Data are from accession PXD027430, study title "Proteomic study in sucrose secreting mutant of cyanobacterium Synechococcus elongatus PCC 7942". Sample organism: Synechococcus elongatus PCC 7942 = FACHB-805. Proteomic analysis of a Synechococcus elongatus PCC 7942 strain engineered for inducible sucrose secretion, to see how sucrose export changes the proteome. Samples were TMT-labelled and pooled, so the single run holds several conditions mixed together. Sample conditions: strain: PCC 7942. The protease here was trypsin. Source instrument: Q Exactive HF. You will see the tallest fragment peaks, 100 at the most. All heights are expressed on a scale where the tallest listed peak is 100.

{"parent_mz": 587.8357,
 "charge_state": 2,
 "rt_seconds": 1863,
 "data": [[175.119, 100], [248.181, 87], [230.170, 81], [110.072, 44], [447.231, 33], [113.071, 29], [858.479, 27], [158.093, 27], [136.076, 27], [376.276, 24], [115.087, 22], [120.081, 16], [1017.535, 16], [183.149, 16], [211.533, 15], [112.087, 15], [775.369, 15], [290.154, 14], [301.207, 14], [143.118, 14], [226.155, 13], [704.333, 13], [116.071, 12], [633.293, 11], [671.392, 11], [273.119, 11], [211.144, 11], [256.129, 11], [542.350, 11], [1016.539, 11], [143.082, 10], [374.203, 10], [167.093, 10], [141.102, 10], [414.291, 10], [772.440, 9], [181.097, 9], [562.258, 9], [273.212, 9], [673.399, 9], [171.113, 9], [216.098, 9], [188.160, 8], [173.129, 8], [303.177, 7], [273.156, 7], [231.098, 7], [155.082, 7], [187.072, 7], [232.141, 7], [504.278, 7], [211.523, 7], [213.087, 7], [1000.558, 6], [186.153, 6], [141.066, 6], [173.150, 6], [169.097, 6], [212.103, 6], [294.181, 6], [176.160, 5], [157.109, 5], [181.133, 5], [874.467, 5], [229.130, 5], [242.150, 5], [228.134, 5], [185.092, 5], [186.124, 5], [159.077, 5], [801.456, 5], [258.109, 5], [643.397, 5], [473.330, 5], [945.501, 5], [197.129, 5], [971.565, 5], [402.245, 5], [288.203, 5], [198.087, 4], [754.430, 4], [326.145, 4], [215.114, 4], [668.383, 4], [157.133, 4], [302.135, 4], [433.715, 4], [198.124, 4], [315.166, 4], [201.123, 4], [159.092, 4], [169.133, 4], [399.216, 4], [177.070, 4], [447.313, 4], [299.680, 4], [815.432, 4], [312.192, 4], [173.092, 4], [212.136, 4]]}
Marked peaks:
* 175.119 = y1
* 504.278 = y4
* 874.467 = y7
* 301.207 = b1
* 414.291 = b2
* 542.350 = b3
* 671.392 = b4
* 772.440 = b5
* 1000.558 = b7
* 157.109 = y1-H2O
* 158.093 = y1-NH3
* 273.119 = y2-NH3
* 754.430 = b5-H2O
* 273.212 = a1
* 643.397 = a4
* 112.087 = imm R-NH3
* 230.170 = whole tag
Possible peptides:
1. (tmt)-ALQETIDR: 0.99
Theoretical neutral mass: 1173.6556 Da; Matched intensity: 28%; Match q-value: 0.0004; Order taken from the database: I6-D7